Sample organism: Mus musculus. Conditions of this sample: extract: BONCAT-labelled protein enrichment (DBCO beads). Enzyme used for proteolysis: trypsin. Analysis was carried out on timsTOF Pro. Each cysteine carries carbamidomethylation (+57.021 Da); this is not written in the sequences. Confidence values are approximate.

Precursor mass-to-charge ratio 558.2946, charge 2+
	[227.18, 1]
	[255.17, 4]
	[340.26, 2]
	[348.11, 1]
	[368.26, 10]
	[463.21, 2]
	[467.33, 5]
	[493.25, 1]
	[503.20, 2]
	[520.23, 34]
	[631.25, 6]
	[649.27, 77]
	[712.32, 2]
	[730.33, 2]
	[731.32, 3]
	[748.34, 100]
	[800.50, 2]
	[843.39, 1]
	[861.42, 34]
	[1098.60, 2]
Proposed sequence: [Formyl]-LIIVEGCQR
Match confidence: 85%
Runners-up: none in contention
PTMs: formylation on the N-terminus
Chemical formula: C47H82N14O15S
Calculated mass: 1114.5805 Da
Precursor error: -5.2 ppm
Bonds covered: 5 of 8
Neutral mass: 1114.575 Da
Order not fixed by the main ion series: L1-I2, C7-R9
Peak identities: a2 at 227.18 | b2 at 255.17 | a3 at 340.26 | b3 at 368.26 | y3 at 463.21 | b4 at 467.33 | y4-NH3 at 503.20 | y4 at 520.23 | y5 at 649.27 | y6-H2O at 730.33 | y6-NH3 at 731.32 | y6 at 748.34 | y7 at 861.42